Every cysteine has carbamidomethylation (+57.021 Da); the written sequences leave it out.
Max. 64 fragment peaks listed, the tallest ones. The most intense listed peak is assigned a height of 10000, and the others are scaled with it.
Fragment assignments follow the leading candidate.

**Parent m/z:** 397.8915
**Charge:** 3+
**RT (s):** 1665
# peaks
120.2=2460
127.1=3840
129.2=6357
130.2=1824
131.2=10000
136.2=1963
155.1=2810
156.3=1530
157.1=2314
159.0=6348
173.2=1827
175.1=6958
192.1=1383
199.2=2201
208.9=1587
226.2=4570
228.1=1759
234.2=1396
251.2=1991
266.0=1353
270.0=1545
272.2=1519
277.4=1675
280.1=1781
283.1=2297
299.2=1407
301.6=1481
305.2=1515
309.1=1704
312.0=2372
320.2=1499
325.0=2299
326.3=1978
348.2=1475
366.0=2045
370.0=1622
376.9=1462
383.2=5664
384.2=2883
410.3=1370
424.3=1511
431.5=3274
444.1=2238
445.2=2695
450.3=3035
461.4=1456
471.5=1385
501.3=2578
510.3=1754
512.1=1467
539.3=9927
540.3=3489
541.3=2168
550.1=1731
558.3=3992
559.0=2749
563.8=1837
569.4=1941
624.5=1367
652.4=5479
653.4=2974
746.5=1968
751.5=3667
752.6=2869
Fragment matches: 131.2: a2; 159.0: b2; 175.1: y1; 383.2: y3; 539.3: y5; 652.4: y6; 751.5: y7
Match: SAGPQVLGVAHR
Est. probability: 0.99
Competing matches: none found
Theoretical neutral mass: 1190.6520 Da
Intensity explained: 28%
Bond coverage: 6 of 11
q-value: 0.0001
Neutral mass: 1190.653 Da

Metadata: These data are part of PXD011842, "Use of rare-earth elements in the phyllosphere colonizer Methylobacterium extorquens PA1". The sample was prepared from Methylorubrum extorquens PA1. Experimental condition: strain: PA1; material: bacterial cells; setting: in planta (Arabidopsis thaliana phyllosphere). For digestion, trypsin was used. Fragment spectra were generated by HCD and measured on Orbitrap Fusion. Fragments were measured at unit resolution, so match them within 0.5 m/z.